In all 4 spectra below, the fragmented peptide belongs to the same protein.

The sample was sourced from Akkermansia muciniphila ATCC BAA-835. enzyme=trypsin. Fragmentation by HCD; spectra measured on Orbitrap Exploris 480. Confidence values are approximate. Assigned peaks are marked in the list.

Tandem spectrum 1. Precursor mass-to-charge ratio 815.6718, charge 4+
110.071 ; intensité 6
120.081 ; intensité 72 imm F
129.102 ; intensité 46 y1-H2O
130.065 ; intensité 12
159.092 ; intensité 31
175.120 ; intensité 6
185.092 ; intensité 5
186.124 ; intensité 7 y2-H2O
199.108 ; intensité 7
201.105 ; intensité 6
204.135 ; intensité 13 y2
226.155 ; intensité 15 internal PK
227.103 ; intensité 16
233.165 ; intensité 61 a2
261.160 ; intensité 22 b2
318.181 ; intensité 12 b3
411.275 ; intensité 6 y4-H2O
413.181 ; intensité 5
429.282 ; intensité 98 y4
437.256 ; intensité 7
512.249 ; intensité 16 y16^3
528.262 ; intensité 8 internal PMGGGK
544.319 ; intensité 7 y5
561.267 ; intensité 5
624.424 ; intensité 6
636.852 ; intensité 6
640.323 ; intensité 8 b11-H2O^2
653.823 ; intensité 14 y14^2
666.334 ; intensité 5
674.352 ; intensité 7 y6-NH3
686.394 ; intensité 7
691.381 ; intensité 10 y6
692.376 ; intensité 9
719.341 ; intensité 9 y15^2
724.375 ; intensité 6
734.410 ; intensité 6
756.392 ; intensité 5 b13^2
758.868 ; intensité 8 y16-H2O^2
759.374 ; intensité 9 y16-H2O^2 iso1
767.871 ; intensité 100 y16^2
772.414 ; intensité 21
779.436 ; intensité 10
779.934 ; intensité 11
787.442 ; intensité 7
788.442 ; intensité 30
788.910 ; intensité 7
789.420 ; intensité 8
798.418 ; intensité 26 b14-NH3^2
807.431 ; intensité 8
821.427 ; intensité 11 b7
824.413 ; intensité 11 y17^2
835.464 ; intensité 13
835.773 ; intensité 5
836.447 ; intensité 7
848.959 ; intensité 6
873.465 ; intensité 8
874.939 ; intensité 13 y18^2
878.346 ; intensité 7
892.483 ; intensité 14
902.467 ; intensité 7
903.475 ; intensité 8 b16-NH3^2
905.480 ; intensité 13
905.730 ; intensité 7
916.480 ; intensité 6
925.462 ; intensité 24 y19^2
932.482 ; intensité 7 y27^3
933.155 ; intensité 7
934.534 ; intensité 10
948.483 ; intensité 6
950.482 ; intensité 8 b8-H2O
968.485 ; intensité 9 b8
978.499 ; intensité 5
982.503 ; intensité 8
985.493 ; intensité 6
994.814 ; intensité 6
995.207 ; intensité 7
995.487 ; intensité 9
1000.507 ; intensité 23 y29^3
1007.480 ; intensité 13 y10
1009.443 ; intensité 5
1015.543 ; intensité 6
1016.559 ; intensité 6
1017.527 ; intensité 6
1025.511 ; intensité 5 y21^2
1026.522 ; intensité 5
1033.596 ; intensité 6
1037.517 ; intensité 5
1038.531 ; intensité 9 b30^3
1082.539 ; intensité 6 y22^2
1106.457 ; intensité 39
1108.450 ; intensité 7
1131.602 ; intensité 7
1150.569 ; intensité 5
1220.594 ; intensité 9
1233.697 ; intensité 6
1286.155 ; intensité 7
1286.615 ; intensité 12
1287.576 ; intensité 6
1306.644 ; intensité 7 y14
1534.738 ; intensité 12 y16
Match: FLGFEQVFKNSLTTLPMGGGKGGSDFDPKGK
Confidence: 99%
Not ruled out: none in contention

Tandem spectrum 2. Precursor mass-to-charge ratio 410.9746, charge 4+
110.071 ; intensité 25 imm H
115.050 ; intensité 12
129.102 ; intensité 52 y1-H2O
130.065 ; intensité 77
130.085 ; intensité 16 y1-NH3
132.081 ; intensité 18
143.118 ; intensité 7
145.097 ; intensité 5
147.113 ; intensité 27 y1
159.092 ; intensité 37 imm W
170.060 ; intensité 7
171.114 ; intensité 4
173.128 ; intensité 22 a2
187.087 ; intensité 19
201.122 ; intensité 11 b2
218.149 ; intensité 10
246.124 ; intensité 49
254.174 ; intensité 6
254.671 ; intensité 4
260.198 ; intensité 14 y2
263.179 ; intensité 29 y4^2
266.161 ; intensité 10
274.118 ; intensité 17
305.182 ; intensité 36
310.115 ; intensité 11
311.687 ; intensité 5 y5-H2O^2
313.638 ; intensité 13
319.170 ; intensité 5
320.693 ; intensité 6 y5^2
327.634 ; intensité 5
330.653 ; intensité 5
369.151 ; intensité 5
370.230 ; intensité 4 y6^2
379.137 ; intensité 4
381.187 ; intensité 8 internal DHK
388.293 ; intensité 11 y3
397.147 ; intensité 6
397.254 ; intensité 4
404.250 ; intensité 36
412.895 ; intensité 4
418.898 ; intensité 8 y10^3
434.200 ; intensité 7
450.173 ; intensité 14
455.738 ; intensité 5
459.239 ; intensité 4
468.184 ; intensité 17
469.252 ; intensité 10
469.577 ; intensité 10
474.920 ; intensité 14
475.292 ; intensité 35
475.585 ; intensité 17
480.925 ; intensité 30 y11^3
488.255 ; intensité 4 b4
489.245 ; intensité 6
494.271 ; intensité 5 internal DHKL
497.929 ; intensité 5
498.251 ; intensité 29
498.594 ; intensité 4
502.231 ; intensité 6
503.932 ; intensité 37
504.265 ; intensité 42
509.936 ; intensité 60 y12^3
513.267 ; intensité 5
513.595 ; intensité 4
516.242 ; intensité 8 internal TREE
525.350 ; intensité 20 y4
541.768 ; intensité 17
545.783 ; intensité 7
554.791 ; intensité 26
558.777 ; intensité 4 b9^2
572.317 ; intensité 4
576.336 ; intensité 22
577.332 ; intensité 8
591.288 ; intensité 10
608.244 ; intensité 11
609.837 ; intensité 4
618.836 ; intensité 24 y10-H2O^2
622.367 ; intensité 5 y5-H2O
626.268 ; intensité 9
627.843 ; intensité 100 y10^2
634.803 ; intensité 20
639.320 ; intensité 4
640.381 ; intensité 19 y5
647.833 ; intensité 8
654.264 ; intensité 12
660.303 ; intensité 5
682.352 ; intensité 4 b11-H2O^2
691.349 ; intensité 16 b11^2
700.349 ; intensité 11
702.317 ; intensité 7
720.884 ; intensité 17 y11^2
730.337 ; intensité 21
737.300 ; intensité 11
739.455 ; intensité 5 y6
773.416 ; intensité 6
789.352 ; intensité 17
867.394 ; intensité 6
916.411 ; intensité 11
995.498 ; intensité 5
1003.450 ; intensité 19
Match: LSWTREEVDHKLK
Confidence: 99%
Not ruled out: none in contention
Likely co-fragmented peptide: DGHSAWTAVSAK/3 at m/z 410.54, with y2 218.149, y3 305.182, b3 310.115, b4 397.147, y4 404.250, b5 468.184, y5 475.292, y6 576.336, b6 654.264

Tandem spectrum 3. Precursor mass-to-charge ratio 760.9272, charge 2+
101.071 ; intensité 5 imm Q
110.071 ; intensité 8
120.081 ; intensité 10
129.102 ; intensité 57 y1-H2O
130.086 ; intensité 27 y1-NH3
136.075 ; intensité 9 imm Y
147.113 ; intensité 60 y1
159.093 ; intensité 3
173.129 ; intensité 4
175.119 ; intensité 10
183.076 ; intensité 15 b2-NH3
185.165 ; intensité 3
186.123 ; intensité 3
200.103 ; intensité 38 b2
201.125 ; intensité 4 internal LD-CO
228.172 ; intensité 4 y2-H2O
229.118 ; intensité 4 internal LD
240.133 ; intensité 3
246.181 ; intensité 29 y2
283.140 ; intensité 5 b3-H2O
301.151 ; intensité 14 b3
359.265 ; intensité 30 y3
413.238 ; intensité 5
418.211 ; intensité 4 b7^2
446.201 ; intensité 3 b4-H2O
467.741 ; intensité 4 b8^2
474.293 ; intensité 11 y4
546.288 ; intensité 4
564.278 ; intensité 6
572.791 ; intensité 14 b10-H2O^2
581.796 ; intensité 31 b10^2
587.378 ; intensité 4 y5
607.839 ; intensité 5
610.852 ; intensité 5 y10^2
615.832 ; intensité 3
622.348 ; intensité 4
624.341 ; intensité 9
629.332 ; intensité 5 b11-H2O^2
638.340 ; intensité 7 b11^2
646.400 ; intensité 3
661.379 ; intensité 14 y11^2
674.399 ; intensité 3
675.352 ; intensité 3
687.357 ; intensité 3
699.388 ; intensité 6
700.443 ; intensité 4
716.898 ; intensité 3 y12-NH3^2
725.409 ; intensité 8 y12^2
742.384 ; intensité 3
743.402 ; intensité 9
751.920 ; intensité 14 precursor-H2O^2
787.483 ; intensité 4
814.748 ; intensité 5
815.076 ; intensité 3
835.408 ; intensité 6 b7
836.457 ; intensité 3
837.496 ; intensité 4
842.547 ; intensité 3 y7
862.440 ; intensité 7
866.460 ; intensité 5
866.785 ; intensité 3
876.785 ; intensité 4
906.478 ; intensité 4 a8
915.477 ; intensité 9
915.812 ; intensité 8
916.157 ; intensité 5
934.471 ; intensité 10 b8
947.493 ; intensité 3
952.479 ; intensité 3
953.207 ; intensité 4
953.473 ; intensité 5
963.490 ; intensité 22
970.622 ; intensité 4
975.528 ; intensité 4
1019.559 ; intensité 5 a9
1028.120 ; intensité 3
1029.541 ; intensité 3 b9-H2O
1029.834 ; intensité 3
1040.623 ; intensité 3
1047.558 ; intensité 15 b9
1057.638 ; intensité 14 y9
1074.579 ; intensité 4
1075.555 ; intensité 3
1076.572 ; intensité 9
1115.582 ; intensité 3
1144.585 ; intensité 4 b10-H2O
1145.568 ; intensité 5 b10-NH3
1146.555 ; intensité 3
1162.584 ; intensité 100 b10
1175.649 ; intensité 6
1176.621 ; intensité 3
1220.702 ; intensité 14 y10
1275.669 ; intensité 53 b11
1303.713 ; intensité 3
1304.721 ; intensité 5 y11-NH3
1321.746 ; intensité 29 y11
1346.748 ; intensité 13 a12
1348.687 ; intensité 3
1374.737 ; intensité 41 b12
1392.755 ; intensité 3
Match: AQTYSQRVLDLVK
Confidence: 99%
Not ruled out: none in contention

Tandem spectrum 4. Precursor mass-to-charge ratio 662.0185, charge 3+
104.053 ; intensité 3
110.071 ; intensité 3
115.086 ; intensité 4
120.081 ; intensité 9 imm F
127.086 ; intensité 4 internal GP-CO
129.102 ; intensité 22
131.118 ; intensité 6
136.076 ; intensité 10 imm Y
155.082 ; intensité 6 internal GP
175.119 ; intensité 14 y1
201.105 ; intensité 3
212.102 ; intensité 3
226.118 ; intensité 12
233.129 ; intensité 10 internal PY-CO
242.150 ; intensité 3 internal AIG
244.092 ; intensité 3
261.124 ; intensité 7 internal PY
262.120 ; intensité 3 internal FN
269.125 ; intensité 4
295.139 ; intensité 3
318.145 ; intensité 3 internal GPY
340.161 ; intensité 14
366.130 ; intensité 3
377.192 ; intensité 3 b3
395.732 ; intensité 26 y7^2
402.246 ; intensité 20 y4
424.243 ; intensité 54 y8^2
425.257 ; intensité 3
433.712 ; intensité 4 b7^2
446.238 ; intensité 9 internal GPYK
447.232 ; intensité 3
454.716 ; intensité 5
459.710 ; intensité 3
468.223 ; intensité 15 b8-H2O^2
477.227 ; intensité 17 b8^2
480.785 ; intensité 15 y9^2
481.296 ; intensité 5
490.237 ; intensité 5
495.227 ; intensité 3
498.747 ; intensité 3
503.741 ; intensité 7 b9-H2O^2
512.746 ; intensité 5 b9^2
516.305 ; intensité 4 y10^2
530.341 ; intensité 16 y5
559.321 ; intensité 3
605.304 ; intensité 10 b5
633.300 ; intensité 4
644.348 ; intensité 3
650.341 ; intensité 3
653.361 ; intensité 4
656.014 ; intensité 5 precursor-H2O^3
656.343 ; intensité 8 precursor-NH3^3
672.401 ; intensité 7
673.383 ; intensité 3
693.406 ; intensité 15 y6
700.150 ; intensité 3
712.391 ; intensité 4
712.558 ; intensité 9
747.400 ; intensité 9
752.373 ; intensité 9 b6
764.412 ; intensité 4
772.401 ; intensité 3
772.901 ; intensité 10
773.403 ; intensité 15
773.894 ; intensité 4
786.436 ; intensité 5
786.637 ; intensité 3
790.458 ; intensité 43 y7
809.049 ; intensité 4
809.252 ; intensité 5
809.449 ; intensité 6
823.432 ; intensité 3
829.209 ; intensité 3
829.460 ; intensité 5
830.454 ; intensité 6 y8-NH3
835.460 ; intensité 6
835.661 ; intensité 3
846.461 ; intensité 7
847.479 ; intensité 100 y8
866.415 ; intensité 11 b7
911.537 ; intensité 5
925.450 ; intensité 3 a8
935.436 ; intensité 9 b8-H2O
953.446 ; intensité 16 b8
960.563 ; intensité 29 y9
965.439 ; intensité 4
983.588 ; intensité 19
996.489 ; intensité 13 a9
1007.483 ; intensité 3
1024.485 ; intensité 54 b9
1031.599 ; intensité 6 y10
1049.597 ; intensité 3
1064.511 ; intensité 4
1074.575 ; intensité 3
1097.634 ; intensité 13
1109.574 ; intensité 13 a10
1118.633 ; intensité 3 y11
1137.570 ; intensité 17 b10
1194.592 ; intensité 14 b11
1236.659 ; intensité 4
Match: GYRVEFNSAIGPYKGGLR
Confidence: 99%
Not ruled out: none in contention

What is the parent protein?
Glutamate dehydrogenase (Amuc_2051, B2UP90).

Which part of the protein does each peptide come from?
AQTYSQRVLDLVK (2-14), GYRVEFNSAIGPYKGGLR (78-95), FLGFEQVFKNSLTTLPMGGGKGGSDFDPKGK (107-137), LSWTREEVDHKLK (391-403).

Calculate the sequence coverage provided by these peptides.
They cover 17% of the protein, 75 of its 451 residues.